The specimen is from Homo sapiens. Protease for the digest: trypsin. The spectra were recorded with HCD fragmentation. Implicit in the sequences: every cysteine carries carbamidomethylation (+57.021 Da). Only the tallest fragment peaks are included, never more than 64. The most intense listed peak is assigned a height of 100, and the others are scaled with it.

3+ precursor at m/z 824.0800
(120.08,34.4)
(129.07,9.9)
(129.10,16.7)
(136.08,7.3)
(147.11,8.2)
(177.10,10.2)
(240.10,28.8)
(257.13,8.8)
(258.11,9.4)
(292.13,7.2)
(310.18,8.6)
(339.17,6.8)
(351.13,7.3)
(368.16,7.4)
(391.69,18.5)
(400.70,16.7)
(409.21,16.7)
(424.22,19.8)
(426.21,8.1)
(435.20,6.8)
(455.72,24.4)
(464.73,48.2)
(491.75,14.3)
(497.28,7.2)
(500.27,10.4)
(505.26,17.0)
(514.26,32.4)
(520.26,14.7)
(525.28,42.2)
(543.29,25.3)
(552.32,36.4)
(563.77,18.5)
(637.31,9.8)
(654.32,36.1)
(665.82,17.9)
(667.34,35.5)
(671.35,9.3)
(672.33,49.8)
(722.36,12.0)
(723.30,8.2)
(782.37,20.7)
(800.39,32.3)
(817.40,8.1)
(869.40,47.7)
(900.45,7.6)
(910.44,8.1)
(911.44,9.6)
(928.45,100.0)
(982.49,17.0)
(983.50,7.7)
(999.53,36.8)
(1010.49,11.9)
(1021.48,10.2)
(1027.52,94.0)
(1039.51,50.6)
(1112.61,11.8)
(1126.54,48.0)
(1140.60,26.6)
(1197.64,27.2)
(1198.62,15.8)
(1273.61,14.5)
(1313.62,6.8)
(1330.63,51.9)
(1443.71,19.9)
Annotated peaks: 120.08 (imm F); 129.10 (y1-H2O); 136.08 (imm Y); 147.11 (y1); 240.10 (int EQ-H2O); 257.13 (int QQ); 258.11 (int EQ); 292.13 (int GFS); 310.18 (y2); 391.69 (y6 2+); 424.22 (y3); 435.20 (y7 2+); 491.75 (y8 2+); 520.26 (y9 2+); 552.32 (y4); 563.77 (y10 2+); 637.31 (y11 2+); 665.82 (y12 2+); 667.34 (y5); 722.36 (y13 2+); 782.37 (y6); 869.40 (y7); 911.44 (b8-NH3); 982.49 (y8); 1021.48 (y9-H2O); 1039.51 (y9); 1126.54 (y10); 1197.64 (b11); 1273.61 (y11); 1313.62 (y12-NH3); 1330.63 (y12); 1443.71 (y13)
Candidate: EVKSVEQQVIGFSGLSDDKNYK
Reliability: highly likely
Modified residues: none
Chemical formula: C108H172N28O38
Share of listed intensity explained: 47%
Cleavages seen: 13 of 21
Species: Homo sapiens
Order not shown by the fragments: E1-V9